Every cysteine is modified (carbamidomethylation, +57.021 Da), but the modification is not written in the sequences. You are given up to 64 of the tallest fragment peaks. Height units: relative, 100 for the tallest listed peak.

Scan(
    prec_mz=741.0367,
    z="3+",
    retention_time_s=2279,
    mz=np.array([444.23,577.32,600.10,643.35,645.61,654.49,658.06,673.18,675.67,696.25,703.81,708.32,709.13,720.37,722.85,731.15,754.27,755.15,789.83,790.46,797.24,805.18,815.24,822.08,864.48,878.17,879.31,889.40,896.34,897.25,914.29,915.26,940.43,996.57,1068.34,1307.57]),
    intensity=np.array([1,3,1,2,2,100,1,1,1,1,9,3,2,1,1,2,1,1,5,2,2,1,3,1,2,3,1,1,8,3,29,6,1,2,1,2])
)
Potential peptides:
#1 EGSALGQATVPGPPEEEQPVTK: 90%
Modified residues: none; Molecular formula: C95H153N25O36; Theoretical neutral mass: 2220.0910 Da; Error: -1.2 ppm; Bonds covered: 4 of 21; Species: Mus musculus; Observed mass: 2220.088 Da; Residues the ladder does not order: E1-Q7, A8-T9, P11-G12, P13-K22
Interpreted peaks: 577.32 y10²⁺ | 654.49 y12²⁺ | 703.81 y13²⁺ | 789.83 y15²⁺ | 815.24 b9 | 914.29 b10 | 896.34 b10-H2O | 897.25 b10-H2O M+1 | 915.26 b10 M+1

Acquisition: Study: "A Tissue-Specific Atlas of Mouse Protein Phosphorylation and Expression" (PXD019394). Organism: Mus musculus. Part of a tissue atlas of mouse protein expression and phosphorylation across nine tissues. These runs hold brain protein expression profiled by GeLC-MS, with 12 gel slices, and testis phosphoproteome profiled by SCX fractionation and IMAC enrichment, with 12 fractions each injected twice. Digestion of the proteins employed trypsin. MS2 spectra: CID, acquired on LTQ Orbitrap. Fragment m/z values are accurate only to about 0.5.